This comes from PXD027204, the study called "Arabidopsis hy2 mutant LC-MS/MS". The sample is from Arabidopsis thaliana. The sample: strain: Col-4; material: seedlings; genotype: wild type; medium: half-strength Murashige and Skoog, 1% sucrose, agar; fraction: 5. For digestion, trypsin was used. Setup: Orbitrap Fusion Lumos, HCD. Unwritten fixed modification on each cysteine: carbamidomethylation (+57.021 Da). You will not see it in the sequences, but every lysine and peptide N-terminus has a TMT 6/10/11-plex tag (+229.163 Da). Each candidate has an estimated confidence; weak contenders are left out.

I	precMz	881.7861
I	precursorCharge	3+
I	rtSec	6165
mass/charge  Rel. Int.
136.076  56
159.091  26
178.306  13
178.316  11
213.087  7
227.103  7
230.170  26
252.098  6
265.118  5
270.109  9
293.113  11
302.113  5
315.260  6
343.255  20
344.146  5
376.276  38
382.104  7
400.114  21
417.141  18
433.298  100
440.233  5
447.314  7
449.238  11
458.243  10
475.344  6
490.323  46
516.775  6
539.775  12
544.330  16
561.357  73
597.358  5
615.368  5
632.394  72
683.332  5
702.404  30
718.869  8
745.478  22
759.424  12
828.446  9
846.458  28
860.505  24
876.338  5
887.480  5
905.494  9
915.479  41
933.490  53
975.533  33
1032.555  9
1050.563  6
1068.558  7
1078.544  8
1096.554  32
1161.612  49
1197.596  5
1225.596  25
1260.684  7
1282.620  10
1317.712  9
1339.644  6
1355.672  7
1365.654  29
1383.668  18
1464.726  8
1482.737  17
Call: IFPDGSSYEGTVWDDLAQGK
Confidence in the match: 0.99
Modifications: only the fixed ones
Formula: C114[13C]8H181N25[15N]2O38
Theoretical neutral mass: 2642.3270 Da
Backbone bonds with an ion: 18 of 19
Order not shown by the fragments: P3-D4
Matched peaks: 136.08 Y immonium; 159.09 W immonium; 213.09 internal-PD; 230.17 tag ion; 265.12 internal-YE-28; 270.11 internal-PDG; 293.11 internal-YE; 302.11 internal-WD; 315.26 a1; 343.26 b1; 344.15 internal-DDL; 376.28 y1; 417.14 internal-WDD; 433.30 y2; 490.32 b2; 544.33 y3-17; 561.36 y3; 615.37 y4-17; 632.39 y4; 702.40 b4; 745.48 y5; 759.42 b5; 828.45 b6-18; 846.46 b6; 860.51 y6; 905.49 a7; 915.48 b7-18; 933.49 b7; 975.53 y7; 1068.56 a8; 1078.54 b8-18; 1096.55 b8; 1161.61 y8; 1197.60 a9; 1225.60 b9; 1260.68 y9; 1282.62 b10; 1355.67 a11; 1365.65 b11-18; 1383.67 b11; 1464.73 b12-18; 1482.74 b12